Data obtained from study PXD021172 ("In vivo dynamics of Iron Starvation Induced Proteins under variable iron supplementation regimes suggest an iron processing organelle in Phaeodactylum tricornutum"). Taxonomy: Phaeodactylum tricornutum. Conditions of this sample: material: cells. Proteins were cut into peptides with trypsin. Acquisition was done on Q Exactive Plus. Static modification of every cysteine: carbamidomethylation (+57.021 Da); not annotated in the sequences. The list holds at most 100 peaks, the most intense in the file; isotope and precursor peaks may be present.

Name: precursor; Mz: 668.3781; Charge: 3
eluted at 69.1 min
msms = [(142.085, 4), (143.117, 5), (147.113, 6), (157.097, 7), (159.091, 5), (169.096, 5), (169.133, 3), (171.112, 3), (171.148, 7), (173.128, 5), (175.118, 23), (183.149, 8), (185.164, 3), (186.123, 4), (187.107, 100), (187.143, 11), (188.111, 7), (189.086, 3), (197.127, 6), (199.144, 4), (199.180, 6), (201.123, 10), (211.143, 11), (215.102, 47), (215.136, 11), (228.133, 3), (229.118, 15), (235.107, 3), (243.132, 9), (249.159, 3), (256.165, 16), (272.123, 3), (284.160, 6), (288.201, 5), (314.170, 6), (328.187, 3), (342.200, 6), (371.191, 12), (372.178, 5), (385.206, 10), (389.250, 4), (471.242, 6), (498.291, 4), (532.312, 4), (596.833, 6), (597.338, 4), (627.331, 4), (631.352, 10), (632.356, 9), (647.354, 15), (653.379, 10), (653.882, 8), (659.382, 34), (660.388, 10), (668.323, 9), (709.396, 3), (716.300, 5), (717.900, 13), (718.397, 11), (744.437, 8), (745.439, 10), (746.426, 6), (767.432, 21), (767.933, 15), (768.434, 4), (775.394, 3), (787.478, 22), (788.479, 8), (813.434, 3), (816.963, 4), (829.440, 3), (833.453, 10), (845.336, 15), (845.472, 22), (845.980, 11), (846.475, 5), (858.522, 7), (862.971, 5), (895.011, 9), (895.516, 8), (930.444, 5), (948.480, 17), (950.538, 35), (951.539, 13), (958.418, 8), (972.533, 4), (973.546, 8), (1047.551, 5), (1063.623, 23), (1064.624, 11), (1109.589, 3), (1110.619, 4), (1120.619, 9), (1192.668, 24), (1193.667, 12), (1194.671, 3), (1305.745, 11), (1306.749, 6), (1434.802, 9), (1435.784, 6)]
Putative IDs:
#1 DVVGVVELELYKGNVTIR	0.99
Modifications: none | Molecular formula: C90H151N23O28 | Calculated mass: 2002.1099 Da | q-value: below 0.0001 | Protein: Argininosuccinate synthase (PTTT1_LOCUS7083, A0A8J9SPG7) | Protein positions: 346-363 | Organism: Phaeodactylum tricornutum | Measured neutral mass: 2002.112 Da
Labelled peaks: 157.097 VG internal, 171.148 VV-CO internal, 173.128 VT-CO internal, 175.118 y1, 186.123 y3-H2O²⁺, 187.107 a2, 187.143 TI-CO internal, 188.111 a2 isotope, 197.127 TI-H2O internal, 199.144 VV internal, 201.123 VT internal, 215.102 b2, 215.136 TI internal, 229.118 VE internal, 243.132 EL internal, 256.165 VVG internal, 288.201 y2, 314.170 b3, 328.187 VVE internal, 342.200 VEL internal, 371.191 b4, 372.178 ELE internal, 385.206 GVVE internal, 389.250 y3, 471.242 VELE internal, 532.312 y9²⁺, 596.833 y10²⁺, 597.338 y10²⁺ isotope, 653.379 y11²⁺, 653.882 y11²⁺ isotope, 659.382 y6, 660.388 y6 isotope, 717.900 y12²⁺, 718.397 y12²⁺ isotope, 767.432 y13²⁺, 767.933 y13²⁺ isotope, 768.434 y13²⁺ 2nd isotope, 787.478 y7, 788.479 y7 isotope, 816.963 y14²⁺, 845.472 y15²⁺, 845.980 y15²⁺ isotope, 846.475 y15²⁺ 2nd isotope, 895.011 y16²⁺, 895.516 y16²⁺ isotope, 950.538 y8, 951.539 y8 isotope, 1063.623 y9, 1064.624 y9 isotope, 1192.668 y10, 1193.667 y10 isotope, 1194.671 y10 2nd isotope, 1305.745 y11, 1306.749 y11 isotope, 1434.802 y12